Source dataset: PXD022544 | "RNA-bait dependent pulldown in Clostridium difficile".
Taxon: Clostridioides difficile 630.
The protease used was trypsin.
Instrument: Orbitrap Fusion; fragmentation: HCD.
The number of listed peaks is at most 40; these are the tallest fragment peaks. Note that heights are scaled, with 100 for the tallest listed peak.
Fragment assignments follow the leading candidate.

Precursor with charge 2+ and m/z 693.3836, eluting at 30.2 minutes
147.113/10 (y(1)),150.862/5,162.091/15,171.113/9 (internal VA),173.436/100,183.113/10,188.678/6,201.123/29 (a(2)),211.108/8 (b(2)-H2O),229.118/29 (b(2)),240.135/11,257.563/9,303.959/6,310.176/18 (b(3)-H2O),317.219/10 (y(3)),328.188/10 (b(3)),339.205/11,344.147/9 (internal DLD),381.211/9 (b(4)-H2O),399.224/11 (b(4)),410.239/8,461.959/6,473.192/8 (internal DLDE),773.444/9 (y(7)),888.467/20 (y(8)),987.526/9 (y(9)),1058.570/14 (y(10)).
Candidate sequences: {"EVVAVDLDEVAVK": "99%"}
Mods: none
Calculated monoisotopic mass: 1384.7450 Da
Mass error: +5.5 ppm
Bond coverage: 7 of 12
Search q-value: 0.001
Observed mass: 1384.753 Da
Stretches of unproven order: E1-V2, L7-V10, A11-V12